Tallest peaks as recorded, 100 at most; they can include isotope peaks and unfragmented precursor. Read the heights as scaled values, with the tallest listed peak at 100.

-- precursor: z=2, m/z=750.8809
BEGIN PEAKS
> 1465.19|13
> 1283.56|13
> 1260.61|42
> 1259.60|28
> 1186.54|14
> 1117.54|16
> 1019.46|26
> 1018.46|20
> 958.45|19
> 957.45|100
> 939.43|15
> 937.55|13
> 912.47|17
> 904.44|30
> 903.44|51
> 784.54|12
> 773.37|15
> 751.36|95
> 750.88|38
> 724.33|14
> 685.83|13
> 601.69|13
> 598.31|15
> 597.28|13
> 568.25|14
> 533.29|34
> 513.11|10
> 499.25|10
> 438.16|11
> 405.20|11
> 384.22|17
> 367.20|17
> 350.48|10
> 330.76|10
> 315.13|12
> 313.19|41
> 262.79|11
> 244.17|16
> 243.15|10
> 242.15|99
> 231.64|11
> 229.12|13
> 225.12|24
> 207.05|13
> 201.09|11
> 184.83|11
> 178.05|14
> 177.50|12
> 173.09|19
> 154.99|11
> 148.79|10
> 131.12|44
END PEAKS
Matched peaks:
405.20 y3
533.29 y4
903.44 y8
1018.46 y9
1117.54 y10
1259.60 y12
242.15 b2
313.19 b3
384.22 b4
598.31 b6
685.83 y13-NH3 2+
225.12 b2-NH3
367.20 b4-NH3
750.88 p 2+
243.15 b2 iso1
904.44 y8 iso1
1260.61 y12 iso1
Rank 1: LQAAVDGPTDKKEE
Match confidence: 99%
Theoretical neutral mass: 1499.7468 Da | Precursor mass error: +0.3 ppm | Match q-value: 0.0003 | Organism: Sus scrofa | Measured neutral mass: 1499.747 Da

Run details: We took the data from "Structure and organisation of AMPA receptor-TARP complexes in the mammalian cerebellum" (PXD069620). Organism: Sus scrofa domesticus. The sample: material: cerebellar synaptosome AMPA receptor complexes; treatment: GluA4 nanobody (Nb74) pull-down. Proteins were cut into peptides with trypsin. Acquired on Q Exactive Plus with HCD.